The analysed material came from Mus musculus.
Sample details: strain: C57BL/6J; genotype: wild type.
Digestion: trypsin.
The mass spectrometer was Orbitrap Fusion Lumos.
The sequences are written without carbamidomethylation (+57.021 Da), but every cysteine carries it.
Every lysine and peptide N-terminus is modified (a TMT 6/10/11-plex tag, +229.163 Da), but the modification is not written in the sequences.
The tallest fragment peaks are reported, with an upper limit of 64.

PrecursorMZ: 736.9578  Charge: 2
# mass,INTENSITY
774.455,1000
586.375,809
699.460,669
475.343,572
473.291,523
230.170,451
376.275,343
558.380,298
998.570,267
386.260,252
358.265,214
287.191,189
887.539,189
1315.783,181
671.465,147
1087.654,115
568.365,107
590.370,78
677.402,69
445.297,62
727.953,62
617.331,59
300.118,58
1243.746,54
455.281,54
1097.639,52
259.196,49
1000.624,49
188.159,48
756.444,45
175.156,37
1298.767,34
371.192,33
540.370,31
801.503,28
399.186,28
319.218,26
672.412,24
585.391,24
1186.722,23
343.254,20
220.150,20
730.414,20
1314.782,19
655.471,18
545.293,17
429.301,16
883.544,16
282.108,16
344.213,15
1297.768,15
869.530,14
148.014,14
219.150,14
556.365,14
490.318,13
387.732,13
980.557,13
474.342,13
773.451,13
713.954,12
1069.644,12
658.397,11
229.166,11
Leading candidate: GVSLLPSDVK, 0.99
Chemical formula: C61[13C]8H119N13[15N]2O19
Calculated mass: 1471.9016 Da
Bond coverage: 9 of 9
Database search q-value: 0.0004
Source protein: Putative helicase MOV-10 (Mov10, P23249)
Position in protein: 481-490
Species: Mus musculus
Measured neutral mass: 1471.901 Da
Order taken from the database: none
Identified fragments: 376.275: y1; 475.343: y2; 590.370: y3; 677.402: y4; 774.455: y5; 387.732: y5 2+; 887.539: y6; 1000.624: y7; 1087.654: y8; 1186.722: y9; 287.191: b1; 386.260: b2; 473.291: b3; 586.375: b4; 699.460: b5; 883.544: b7; 998.570: b8; 1097.639: b9; 756.444: y5-H2O; 869.530: y6-H2O; 1069.644: y8-H2O; 455.281: b3-H2O; 568.365: b4-H2O; 980.557: b8-H2O; 259.196: a1; 358.265: a2; 445.297: a3; 558.380: a4; 671.465: a5; 727.953: precursor-H2O 2+; 282.108: PSD-H2O internal; 300.118: PSD internal; 399.186: PSDV internal; 230.170: cleaved tag